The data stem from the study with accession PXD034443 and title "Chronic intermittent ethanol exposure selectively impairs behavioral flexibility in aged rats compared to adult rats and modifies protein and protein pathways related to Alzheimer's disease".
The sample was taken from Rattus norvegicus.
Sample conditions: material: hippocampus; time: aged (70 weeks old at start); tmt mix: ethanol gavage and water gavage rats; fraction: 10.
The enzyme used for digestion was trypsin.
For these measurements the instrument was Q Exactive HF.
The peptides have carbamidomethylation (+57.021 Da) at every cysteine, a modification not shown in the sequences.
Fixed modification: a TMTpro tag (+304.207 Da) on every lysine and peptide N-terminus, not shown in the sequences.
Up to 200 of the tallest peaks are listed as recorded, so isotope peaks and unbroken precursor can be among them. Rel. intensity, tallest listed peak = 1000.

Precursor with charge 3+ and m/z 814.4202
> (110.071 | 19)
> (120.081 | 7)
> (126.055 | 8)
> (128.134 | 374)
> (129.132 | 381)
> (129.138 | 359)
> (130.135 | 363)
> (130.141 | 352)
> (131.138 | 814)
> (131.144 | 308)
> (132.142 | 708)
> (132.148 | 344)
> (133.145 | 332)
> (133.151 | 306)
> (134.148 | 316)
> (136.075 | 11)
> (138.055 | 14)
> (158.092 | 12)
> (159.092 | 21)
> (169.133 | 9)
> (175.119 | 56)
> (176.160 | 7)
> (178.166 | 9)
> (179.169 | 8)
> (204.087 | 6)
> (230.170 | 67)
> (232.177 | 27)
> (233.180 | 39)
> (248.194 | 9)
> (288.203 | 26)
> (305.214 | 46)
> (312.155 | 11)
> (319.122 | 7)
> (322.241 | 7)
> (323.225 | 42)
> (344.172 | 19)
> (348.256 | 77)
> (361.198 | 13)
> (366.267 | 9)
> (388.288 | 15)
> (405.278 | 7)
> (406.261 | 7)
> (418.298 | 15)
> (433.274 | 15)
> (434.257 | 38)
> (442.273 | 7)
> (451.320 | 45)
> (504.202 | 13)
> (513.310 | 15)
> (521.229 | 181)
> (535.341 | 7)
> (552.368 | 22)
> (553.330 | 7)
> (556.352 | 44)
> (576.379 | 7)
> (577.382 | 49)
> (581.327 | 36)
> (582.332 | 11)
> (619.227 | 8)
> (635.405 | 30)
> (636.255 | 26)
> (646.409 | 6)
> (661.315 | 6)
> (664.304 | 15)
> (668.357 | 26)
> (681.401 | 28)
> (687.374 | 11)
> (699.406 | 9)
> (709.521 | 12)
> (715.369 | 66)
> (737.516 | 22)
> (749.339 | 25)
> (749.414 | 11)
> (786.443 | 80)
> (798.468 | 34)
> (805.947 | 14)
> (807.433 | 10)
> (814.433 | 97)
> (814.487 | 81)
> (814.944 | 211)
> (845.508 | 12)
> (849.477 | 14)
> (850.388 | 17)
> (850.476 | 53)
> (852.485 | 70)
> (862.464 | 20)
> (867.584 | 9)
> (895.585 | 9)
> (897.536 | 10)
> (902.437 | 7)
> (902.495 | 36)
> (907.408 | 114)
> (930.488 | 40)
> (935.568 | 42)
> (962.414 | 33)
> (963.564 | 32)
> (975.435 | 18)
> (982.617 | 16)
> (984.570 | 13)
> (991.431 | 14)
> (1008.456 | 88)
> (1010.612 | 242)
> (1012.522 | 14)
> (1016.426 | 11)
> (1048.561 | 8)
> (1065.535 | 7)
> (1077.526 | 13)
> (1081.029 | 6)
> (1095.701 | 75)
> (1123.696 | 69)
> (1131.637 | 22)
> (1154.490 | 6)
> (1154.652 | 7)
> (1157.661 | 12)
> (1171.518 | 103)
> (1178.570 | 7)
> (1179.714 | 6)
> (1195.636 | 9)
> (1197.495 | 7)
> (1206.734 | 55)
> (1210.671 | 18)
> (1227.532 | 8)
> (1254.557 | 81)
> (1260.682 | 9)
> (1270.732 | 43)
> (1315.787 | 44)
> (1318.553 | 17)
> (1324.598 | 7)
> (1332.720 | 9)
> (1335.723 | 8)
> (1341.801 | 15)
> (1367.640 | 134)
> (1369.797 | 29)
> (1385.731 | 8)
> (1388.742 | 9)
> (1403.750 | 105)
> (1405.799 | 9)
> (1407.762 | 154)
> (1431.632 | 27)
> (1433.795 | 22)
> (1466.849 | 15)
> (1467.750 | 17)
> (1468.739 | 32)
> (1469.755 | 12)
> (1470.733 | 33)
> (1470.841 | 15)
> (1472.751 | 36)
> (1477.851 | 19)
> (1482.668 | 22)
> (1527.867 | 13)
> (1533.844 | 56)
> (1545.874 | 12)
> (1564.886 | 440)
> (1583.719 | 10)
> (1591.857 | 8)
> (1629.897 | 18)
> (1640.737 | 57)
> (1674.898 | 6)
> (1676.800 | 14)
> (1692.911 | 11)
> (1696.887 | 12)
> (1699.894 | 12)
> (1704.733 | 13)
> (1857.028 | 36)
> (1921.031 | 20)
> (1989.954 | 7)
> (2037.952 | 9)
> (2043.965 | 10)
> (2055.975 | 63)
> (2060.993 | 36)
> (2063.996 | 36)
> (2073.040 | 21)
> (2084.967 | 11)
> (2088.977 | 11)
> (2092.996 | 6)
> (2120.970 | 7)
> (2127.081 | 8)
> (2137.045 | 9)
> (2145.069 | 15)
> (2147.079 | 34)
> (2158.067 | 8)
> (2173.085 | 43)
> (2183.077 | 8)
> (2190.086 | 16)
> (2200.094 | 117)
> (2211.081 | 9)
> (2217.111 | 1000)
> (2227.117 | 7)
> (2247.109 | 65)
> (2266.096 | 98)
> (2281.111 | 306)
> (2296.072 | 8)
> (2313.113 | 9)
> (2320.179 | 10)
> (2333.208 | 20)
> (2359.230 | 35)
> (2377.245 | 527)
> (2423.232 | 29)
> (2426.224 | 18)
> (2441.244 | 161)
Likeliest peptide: KGTDIM[Oxidation]YTGTLDCWR
Match probability: 0.99
PTMs: oxidation on M6 | Formula: C94[13C]14H171N23[15N]4O32S2 | Theoretical neutral mass: 2440.2376 Da | Precursor mass error: +0.5 ppm | Share of listed intensity explained: 55% | Bond coverage: 13 of 14 | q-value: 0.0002 | Measured neutral mass: 2440.239 Da | Residues whose order the peaks leave open: G2-T3
Explained peaks:
y1	175.12
y2	361.20
y3	521.23
y4	636.26
y5	749.34
y6	850.39
y7	907.41
y8	1008.46
y9	1171.52
y10	1318.55
y11	1431.63
y14	1704.73
b1	737.52
b3	895.59
b4	1010.61
b5	1123.70
b6	1270.73
b7	1433.80
b9	1591.86
b10	1692.91
b12	1921.03
y1-NH3	158.09
y2-NH3	344.17
y3-NH3	504.20
y4-NH3	619.23
y8-NH3	991.43
y9-NH3	1154.49
y10-CH4SO	1254.56
y11-CH4SO	1367.64
y12-CH4SO	1482.67
y13-CH4SO	1583.72
y14-CH4SO	1640.74
b6-CH4SO	1206.73
b7-CH4SO	1369.80
b8-CH4SO	1470.84
b9-CH4SO	1527.87
b10-H2O	1674.90
b12-CH4SO	1857.03
a1	709.52
a3	867.58
a4	982.62
a5	1095.70
a7	1405.80
prec	2441.24
imm. Y	136.08
imm. W	159.09
intact tag	305.21
reporter ion	128.13
reporter ion	129.13
reporter ion	129.14
reporter ion	130.14
reporter ion	130.14
reporter ion	131.14
reporter ion	131.14
reporter ion	132.14
reporter ion	132.15
reporter ion	133.15
reporter ion	133.15
reporter ion	134.15
Likely also present: EFSVYM[Oxidation]TK [z=2] - y1 451.32, y2 552.37, b2 581.33, b3 668.36, y3 699.41, y4 862.46, b5 930.49, y6 1048.56, b6 1077.53, b7 1178.57, y7 1195.64